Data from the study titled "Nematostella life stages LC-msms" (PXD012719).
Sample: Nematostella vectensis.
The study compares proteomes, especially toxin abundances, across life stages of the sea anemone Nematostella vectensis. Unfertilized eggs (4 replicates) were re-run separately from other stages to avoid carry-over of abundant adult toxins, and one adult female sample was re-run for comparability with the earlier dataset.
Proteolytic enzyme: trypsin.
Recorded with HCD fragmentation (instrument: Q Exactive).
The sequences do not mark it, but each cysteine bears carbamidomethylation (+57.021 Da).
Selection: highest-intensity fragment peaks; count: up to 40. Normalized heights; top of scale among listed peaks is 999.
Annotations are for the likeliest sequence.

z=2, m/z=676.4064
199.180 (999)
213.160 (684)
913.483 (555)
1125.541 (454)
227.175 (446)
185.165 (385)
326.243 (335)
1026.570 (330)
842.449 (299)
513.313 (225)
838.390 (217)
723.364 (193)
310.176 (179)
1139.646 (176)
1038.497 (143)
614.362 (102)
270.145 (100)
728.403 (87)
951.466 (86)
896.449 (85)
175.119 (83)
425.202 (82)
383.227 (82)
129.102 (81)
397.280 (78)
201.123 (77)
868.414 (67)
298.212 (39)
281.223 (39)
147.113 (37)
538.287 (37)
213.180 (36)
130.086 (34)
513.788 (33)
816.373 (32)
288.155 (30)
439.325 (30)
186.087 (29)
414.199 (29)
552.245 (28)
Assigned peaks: 175.119 y1 +R, 513.313 y4 +PQL, 614.362 y5 +T, 728.403 y6 +N, 842.449 y7 +N, 913.483 y8 +A, 1026.570 y9 +I, 513.788 y9^2+, 1139.646 y10 +I, 213.160 b2 +LV, 326.243 b3 +I, 439.325 b4 +I, 896.449 y8-NH3, 185.165 a2, 186.087 internal AN, 199.180 internal II-CO, 227.175 internal II, 298.212 internal IIA, 397.280 internal VIIA
Ranking: {"LVIIANNTPQLR": "99%"}
Modifications: none
Monoisotopic mass: 1350.7983 Da
Matched intensity: 71%
Cleavages seen: 8 of 11
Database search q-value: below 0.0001
Protein: Large ribosomal subunit protein eL30 (NEMVEDRAFT_v1g180772, A7RQD8)
Position in protein: 45-56
Taxon: Nematostella vectensis
Order not shown by the fragments: L1-V2, P9-L11